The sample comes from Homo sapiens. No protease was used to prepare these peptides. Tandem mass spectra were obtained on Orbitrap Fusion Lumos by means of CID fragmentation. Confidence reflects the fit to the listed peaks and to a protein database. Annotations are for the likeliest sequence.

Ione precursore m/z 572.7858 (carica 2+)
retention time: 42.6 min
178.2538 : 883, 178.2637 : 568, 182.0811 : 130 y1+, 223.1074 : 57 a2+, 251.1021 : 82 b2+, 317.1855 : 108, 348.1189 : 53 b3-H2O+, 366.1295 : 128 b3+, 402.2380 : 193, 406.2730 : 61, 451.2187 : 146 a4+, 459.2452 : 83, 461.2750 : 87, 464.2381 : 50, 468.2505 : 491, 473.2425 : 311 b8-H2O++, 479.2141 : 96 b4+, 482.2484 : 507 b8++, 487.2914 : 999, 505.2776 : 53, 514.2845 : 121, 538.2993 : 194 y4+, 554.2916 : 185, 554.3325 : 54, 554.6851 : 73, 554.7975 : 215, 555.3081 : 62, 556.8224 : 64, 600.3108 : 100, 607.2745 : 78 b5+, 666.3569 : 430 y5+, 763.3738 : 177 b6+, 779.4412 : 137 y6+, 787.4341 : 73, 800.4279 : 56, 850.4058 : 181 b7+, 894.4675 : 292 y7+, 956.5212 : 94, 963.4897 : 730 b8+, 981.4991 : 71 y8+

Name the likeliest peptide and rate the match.
YSDIQRSLY
P(correct): 0.99

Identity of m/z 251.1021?
m/z 251.1021 = b2+; the first 2 residues (YS), charge 1+.

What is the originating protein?
Platelet-derived growth factor receptor alpha (PDGFRA, P16234), residues 754 to 762.